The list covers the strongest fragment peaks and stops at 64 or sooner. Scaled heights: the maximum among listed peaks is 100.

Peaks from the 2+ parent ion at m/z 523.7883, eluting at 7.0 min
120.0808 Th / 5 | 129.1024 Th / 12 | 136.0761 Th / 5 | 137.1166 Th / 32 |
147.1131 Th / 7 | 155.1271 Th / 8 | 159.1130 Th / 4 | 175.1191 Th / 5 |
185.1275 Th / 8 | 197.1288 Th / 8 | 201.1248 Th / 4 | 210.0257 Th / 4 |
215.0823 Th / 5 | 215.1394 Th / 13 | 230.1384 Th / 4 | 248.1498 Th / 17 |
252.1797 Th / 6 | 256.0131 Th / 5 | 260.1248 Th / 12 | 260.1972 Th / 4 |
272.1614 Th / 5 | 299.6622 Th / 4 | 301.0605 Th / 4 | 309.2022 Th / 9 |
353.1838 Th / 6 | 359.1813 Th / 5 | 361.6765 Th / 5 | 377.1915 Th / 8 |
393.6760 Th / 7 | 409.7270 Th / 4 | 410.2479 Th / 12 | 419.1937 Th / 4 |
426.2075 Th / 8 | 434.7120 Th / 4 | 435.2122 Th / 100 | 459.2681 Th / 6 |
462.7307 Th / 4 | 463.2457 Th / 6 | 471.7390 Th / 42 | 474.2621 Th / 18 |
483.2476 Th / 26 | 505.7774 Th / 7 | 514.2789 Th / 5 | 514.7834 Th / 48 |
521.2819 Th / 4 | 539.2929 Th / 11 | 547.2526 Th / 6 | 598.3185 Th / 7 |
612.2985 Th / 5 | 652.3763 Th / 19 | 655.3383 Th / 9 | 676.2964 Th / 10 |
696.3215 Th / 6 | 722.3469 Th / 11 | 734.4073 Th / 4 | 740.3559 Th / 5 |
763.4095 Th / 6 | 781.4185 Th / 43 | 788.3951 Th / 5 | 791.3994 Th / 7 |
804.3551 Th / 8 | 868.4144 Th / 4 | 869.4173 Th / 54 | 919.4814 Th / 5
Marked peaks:
mz,ion
155.1271,y1
252.1797,y2
309.2022,y3
410.2479,y4
539.2929,y5
652.3763,y6
781.4185,y7
459.2681,y8^2+
137.1166,y1-18
521.2819,y5-18
763.4095,y7-18
248.1498,b2-18
377.1915,b3-18
514.7834,parent-18^2+
Suggested sequence: EK[+8.0142]ELETGPK[+8.0142]
Match confidence: 0.99
Precursor error: -0.6 ppm; Matched intensity: 31%; Cleavages seen: 8 of 8; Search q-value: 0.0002; Protein match: Src substrate cortactin (CTTN, Q14247); Position in protein: 71-79; Taxon: Homo sapiens

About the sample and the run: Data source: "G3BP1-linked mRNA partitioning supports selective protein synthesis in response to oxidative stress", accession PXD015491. Derived from Homo sapiens. The sample: strain: PC-3; material: cells; extract: streptavidin pull-down of APEX-biotinylated proteins; silac mix: light empty-vector APEX control and heavy APEX-G3BP1. The protease here was trypsin. For these measurements the instrument was Orbitrap Fusion Lumos and fragmentation was done by HCD.